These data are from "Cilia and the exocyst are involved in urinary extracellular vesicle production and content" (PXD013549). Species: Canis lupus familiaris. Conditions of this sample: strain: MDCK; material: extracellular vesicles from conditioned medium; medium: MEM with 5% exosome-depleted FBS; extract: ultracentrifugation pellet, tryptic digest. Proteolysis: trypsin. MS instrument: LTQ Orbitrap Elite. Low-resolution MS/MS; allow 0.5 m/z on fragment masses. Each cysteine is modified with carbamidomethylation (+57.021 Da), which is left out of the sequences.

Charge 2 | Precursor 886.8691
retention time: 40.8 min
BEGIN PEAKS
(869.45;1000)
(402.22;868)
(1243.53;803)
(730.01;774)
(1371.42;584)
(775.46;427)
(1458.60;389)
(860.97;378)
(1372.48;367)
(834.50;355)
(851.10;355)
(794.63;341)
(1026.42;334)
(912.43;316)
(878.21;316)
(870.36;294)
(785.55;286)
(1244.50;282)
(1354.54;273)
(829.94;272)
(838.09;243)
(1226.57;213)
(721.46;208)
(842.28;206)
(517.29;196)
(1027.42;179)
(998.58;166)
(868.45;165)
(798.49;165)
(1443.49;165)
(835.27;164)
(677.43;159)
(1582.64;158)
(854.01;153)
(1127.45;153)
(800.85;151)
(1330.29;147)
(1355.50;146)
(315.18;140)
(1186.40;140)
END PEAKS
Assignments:
402.22: y4
1243.53: y11
730.01: y13++
1371.42: y12 or b12
775.46: y7
1458.60: y13
794.63: y14++
1026.42: y9
912.43: y8
878.21: precursor-H2O++
785.55: y14-H2O++
1244.50: y11 iso1
1354.54: y12-NH3 or b12-NH3
829.94: y15++
1226.57: y11-NH3
517.29: y5
1027.42: y9 iso1
677.43: y12-H2O++ or b12-H2O++
1127.45: b10
315.18: b3
1186.40: y10
Best candidate: NAESQGCNHEEDAGVR 99%
Modifications: only the fixed ones
Formula: C67H105N25O30S
Precursor mass error: +3.2 ppm
Share of listed intensity explained: 60%
Backbone bonds with an ion: 11 of 15
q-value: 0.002
Observed mass: 1771.724 Da
Termini: one end was not made by the enzyme
Order not shown by the fragments: S4-Q5, A13-R16